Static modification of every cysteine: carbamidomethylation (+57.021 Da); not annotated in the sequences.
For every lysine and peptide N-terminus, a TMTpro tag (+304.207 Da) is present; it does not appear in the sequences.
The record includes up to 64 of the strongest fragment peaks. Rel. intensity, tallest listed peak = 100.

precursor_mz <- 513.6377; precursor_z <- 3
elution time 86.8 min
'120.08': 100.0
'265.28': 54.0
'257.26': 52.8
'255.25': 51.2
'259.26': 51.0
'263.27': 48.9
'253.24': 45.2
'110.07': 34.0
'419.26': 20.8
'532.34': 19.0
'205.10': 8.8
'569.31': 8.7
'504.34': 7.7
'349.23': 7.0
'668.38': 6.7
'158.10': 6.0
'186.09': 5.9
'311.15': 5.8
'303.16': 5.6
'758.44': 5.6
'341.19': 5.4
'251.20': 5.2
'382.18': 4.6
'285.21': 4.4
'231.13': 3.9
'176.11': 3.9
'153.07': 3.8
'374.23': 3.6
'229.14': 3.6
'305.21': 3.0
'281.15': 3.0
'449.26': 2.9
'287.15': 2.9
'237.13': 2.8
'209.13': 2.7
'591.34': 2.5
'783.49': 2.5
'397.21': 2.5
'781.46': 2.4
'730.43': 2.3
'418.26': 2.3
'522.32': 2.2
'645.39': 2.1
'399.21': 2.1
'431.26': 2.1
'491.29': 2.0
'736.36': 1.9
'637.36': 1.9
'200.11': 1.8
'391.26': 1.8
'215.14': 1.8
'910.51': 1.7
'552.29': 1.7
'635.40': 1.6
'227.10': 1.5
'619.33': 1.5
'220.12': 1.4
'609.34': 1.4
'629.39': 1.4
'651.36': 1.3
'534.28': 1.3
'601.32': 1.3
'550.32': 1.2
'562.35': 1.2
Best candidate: NIPEIVAVHSR
Conf.: 99%
Other contenders: -
Mods: only the fixed ones; Molecular formula: C62[13C]7H116N18[15N]2O19; Monoisotopic mass: 1537.8901 Da; Precursor mass error: +0.7 ppm; Share of listed intensity explained: 19%; Source protein: RIKEN cDNA 1810030O07 gene (CXHXorf38, G3GSG6); Protein positions: 194-204; Taxon: Cricetulus griseus; Neutral mass: 1537.891 Da; Order taken from the database: A7-V8, H9-R11
Annotated peaks: y(3) +HSR (399.21) | y(3)^2 (200.11) | y(5) +AV (569.31) | y(6) +V (668.38) | y(7) +I (781.46) | y(8) +E (910.51) | b(1) +N (419.26) | b(2) +I (532.34) | b(3) +P (629.39) | b(4) +E (758.44) | y(1)-NH3 (158.10) | y(3)-NH3 (382.18) | y(5)-NH3 (552.29) | y(6)-NH3 (651.36) | a(1) (391.26) | immonium H (110.07) | whole tag (305.21)

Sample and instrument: Sample origin: Cricetulus griseus. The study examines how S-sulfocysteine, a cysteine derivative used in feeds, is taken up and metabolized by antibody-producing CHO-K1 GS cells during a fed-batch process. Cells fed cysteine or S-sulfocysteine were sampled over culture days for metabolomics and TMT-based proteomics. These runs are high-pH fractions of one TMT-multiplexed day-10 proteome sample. Sample conditions: run type: fraction series; strain: CHO-K1 GS; material: cells; extract: tryptic peptides, high pH reversed-phase fraction; fraction: fraction 3. enzyme=trypsin. Spectra were acquired on timsTOF Pro.